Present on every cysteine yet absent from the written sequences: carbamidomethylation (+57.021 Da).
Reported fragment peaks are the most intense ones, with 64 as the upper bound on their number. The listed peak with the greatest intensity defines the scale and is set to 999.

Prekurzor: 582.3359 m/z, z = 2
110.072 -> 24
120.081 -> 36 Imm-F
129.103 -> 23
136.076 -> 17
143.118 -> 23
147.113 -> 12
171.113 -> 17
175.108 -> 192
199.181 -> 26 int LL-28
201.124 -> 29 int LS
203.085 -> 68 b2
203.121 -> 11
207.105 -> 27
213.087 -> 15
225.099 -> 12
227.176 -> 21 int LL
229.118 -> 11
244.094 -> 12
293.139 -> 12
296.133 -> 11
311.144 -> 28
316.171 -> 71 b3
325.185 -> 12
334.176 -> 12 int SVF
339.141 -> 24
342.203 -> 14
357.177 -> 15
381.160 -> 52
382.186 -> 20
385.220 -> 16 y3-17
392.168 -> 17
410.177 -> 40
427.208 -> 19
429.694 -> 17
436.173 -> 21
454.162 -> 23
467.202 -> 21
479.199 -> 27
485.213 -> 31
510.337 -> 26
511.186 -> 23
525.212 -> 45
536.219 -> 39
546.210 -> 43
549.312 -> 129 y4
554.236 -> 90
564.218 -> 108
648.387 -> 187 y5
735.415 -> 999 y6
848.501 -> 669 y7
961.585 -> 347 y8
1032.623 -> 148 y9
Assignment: MALLSVFLNR - almost certain
PTMs: none | Monoisotopic mass: 1162.6533 Da | Bonds covered: 6 of 9

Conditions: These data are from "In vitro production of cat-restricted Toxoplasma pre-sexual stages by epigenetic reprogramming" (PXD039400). The study's record names Homo sapiens and Toxoplasma gondii RH. Sample conditions: strain: RH AP2XII-1 mAID / AP2XI-2 mAID; material: infected human foreskin fibroblast cells; genotype: AP2XII-1 and AP2XI-2 conditional double knockdown (auxin-inducible degron); treatment: indole-3-acetic acid (AP2 depletion); time: 48 h; medium: DMEM with 10% fetal bovine serum. The peptides result from digestion with trypsin. The instrument in this experiment was Q Exactive HF.